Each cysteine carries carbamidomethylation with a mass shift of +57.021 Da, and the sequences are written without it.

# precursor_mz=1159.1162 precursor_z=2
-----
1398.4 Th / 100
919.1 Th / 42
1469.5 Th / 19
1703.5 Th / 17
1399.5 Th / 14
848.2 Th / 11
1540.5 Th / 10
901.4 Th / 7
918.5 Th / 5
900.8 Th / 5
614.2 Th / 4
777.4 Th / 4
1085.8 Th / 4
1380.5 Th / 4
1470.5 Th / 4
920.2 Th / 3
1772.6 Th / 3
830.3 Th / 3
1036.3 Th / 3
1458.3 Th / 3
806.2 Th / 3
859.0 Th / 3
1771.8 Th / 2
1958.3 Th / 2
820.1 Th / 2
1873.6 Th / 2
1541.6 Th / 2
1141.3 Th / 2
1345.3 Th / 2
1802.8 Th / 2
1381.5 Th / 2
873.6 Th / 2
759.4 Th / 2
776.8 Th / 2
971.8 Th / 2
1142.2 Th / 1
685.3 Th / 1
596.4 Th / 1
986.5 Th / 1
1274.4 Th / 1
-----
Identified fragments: 859.0 [y8]; 1398.4 [y14]; 1469.5 [y15 +A]; 1540.5 [y16 +A]; 1703.5 [y17 +Y]; 1873.6 [y19 +AV]; 614.2 [b7]; 848.2 [b9 +YA]; 919.1 [b10 +A]; 1274.4 [b14]; 1345.3 [b15 +A]; 1458.3 [b16 +I]; 1772.6 [b19 +NTV]; 1380.5 [y14-18]; 830.3 [b9-18]; 820.1 [a9]; 920.2 [b10 M+1]; 1399.5 [y14 M+1]; 1470.5 [y15 M+1]; 1541.6 [y16 M+1]
Shortlist:
* DSGAIAVYAAPGSNAINTVDALVK (high, 90%)
Chemical formula: C101H165N27O35
Error: +9.4 ppm
Matched intensity: 82%
Protein: Transporter, hydrophobe/amphiphile efflux-1 (HAE1) family (Amuc_2042, B2UP81)
Residues: 285-308
Taxon: Akkermansia muciniphila
Neutral mass: 2316.218 Da

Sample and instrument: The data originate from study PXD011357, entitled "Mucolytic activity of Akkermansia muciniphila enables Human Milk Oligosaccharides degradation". The sample originates from Akkermansia muciniphila ATCC BAA-835. The sample: strain: Muc T (ATCC BAA-835); material: cells; genotype: wild type; medium: basal medium with 0.5% purified mucin; time: 15 h. Proteolysis: trypsin. Instrument and fragmentation method: LTQ Orbitrap, CID. Fragment masses are of low resolution, good to about 0.5 m/z.